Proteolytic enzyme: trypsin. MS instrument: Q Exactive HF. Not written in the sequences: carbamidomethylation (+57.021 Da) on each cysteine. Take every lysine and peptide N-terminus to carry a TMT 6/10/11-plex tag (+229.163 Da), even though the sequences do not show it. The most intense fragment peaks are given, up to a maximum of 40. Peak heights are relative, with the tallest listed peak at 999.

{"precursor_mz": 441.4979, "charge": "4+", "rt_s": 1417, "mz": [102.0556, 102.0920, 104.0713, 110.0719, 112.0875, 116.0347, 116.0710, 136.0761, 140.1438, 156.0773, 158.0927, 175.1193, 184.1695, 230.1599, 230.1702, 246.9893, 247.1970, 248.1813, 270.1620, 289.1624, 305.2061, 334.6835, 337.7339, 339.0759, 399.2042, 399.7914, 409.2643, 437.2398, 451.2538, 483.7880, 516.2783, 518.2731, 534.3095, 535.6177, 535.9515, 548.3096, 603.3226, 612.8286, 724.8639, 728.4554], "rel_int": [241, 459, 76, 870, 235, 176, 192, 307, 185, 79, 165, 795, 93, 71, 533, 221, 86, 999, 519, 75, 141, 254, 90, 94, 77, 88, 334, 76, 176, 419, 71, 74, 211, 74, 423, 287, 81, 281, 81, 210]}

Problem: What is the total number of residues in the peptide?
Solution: It has 10 residues.

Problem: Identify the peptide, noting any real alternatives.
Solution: SKYEEEAHRR
Match probability: 0.98
Other candidates: -

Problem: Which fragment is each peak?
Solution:
m/z 102.0556: imm E
m/z 110.0719: imm H
m/z 112.0875: imm R-NH3
m/z 136.0761: imm Y
m/z 158.0927: y1-NH3
m/z 175.1193: y1
m/z 230.1702: cleaved tag
m/z 270.1620: y4 2+
m/z 334.6835: y5 2+
m/z 337.7339: b2 2+
m/z 399.2042: y6 2+
m/z 437.2398: precursor-NH3 4+
m/z 451.2538: y3-NH3
m/z 483.7880: b4 2+
m/z 548.3096: b5 2+
m/z 612.8286: b6 2+

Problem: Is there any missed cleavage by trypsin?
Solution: The enzyme failed to cut after K2 and R9, giving a count of 2.

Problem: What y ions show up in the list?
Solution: y1, y4, y5 and y6.

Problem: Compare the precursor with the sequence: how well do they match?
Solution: Using the theoretical m/z of 441.4955, one obtains an error of +5.5 ppm.

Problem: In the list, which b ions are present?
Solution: b2, b4, b5 and b6.